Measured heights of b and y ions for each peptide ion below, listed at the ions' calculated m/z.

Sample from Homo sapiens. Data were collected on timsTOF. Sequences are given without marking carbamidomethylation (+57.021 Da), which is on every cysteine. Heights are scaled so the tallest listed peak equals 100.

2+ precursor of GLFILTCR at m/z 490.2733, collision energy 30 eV
318.181 | 34 b3+ / 436.197 | 49 y3+ / 549.281 | 99 y4+
662.365 | 100 y5+ / 809.434 | 46 y6+

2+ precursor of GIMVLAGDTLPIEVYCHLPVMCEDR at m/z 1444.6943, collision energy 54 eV
579.219 | 67 y4+ / 642.364 | 38 b7+ / 710.260 | 55 y5+
757.391 | 100 b8+ / 906.381 | 41 y7+ / 971.523 | 32 b10+
1479.618 | 30 y11+

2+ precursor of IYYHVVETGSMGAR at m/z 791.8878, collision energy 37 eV
303.178 | 24 y3+ / 440.218 | 25 b3+ / 521.250 | 31 y5+
577.277 | 51 b4+ / 578.271 | 44 y6+ / 676.345 | 62 b5+
679.319 | 36 y7+ / 775.414 | 38 b6+ / 808.362 | 37 y8+
907.430 | 100 y9+ / 1006.499 | 22 y10+ / 1143.557 | 36 y11+
1149.557 | 32 b10+

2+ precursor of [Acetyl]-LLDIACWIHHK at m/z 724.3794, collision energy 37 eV
269.186 | 49 b2+ / 284.172 | 62 y2+ / 384.213 | 52 b3+
421.231 | 37 y3+ / 497.297 | 31 b4+ / 534.315 | 52 y4+
568.334 | 28 b5+ / 720.394 | 100 y5+ / 880.425 | 42 y6+
951.462 | 88 y7+ / 1064.546 | 23 y8+ / 1164.587 | 18 b9+
1179.573 | 90 y9+ / 1292.657 | 12 y10+

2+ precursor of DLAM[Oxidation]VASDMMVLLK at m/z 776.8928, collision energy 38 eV
229.118 | 25 b2+ / 300.155 | 43 b3+ / 373.281 | 37 y3+
447.191 | 100 b4+ / 472.349 | 21 y4+ / 546.259 | 23 b5+
603.390 | 23 y5+ / 617.296 | 23 b6+ / 704.328 | 29 b7+
734.430 | 19 y6+ / 819.355 | 14 b8+ / 849.457 | 23 y7+
936.489 | 20 y8+ / 950.396 | 22 b9+ / 1007.526 | 98 y9+
1106.595 | 28 y10+ / 1180.505 | 38 b11+ / 1253.630 | 27 y11+
1324.667 | 34 y12+

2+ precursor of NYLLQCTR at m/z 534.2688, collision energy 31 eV
276.167 | 3 y2+ / 278.114 | 10 b2+ / 391.198 | 9 b3+
436.197 | 15 y3+ / 504.282 | 3 b4+ / 564.256 | 37 y4+
632.340 | 1 b5+ / 677.340 | 100 y5+ / 790.424 | 59 y6+
792.371 | 2 b6+ / 893.419 | 2 b7+ / 953.487 | 4 y7+